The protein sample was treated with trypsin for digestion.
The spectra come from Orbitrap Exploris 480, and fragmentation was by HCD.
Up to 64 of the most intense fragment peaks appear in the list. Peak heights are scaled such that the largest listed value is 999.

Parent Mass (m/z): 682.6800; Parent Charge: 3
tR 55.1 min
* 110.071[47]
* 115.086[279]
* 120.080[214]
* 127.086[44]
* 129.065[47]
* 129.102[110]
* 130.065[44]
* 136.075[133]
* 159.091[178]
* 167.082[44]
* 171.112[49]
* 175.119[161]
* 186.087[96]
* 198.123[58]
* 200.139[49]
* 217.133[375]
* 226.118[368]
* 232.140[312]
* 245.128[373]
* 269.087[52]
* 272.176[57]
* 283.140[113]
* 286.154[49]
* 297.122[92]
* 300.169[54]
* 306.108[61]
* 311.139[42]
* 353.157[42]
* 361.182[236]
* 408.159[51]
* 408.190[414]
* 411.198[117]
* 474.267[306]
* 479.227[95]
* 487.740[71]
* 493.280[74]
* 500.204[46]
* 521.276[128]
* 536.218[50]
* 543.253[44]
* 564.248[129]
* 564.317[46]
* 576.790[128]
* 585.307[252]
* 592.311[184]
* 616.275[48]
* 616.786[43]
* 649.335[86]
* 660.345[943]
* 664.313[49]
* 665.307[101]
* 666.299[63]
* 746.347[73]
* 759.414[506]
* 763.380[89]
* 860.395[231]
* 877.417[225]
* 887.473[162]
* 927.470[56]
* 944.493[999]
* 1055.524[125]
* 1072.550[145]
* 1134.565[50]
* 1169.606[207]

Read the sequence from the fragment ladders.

Precursor at m/z 682.6800 and 3+, hence neutral mass 2045.018 Da.

y series, C-terminal end first, starting from the mass of water plus a proton (19.018):
y1 175.119: +156.101 = R
y2 232.140: +57.021 = G
y3 361.182: +129.042 = E
y4 474.267: +113.085 = L/I
y5 660.345: +186.078 = W
y6 759.414: +99.069 = V
y7 887.473: +128.059 = Q
y8 944.493: +57.020 = G
y9 1072.550: +128.057 = Q
y10 1169.606: +97.056 = P
Step from the final y ion to the whole peptide (MH+): 876.42 = a gap, not read here

b ions in order from the N-terminus, measured from a proton (1.007):
b2 245.128: +244.121 = tentatively F + P, or L/I + M, order unknown
b3 408.190: +163.062 = Y
b4 521.276: +113.086 = L/I
b5 592.311: +71.035 = A
b6 649.335: +57.024 = G
b7 763.380: +114.045 = N
b8 877.417: +114.037 = N

The steps fix [244.121]YLAGNNPQGQVWLEGR, where a mass stands for residues that they leave open. Read L as L or I.

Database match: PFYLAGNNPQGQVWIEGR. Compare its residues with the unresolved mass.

- PF: calculated 244.121, observed 244.121
Whole peptide: calculated 2045.012 Da, measured 2045.018.

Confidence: high, 99%
Interpreted peaks: immonium F at 120.080; int. AG at 129.065; immonium Y at 136.075; immonium W at 159.091; y1 at 175.119; int. QG at 186.087; int. PQ-CO at 198.123; a2 at 217.133; int. PQ at 226.118; y2 at 232.140; b2 at 245.128; int. WI-CO at 272.176; int. PQG at 283.140; int. VW at 286.154; int. WI at 300.169; int. FY at 311.139; y3 at 361.182; b3 at 408.190; int. PQGQ at 411.198; y4 at 474.267; a4 at 493.280; b4 at 521.276; a5 at 564.317; y10-NH3++ at 576.790; y10++ at 585.307; b5 at 592.311; b6 at 649.335; y5 at 660.345; b7-NH3 at 746.347; y6 at 759.414; b7 at 763.380; b8-NH3 at 860.395; b8 at 877.417; y7 at 887.473; y8-NH3 at 927.470; y8 at 944.493; y9-NH3 at 1055.524; y9 at 1072.550; y10 at 1169.606